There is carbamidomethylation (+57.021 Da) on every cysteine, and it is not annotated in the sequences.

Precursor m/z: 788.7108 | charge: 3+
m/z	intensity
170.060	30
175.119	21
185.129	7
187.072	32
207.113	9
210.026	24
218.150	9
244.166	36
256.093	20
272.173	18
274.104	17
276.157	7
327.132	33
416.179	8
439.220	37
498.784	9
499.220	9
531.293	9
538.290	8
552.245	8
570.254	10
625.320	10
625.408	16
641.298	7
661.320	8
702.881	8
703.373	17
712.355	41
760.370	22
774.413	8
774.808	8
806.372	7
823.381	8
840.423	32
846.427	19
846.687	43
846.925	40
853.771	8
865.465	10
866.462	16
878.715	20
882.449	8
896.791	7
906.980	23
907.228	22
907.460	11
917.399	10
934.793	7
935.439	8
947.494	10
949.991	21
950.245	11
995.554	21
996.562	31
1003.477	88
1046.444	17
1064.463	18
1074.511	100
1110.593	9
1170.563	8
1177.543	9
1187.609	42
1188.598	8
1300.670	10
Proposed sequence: DASAATAAFEELIAYQSSVYEK, 99%
Molecular formula: C105H158N24O38 | Share of listed intensity explained: 49% | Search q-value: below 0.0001 | Precursor neutral mass: 2363.111 Da
Fragment ions:
y9 1074.511
y8 1003.477
y10 1187.609
y6 712.355
y3 439.220
b4-H2O 327.132
b2 187.072
y7 840.423
b3-H2O 256.093
b11 1064.463
b3 274.104
b11-H2O 1046.444
y5 625.320
b7-H2O 570.254
b10-H2O 917.399
y11 1300.670
b6-H2O 499.220
b12 1177.543
y10-NH3 1170.563
b5 416.179
y4 538.290
y7-NH3 823.381
b8-H2O 641.298
y2 276.157
int(IA) 185.129
b9 806.372

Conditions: Digested with trypsin. MS used: Q Exactive.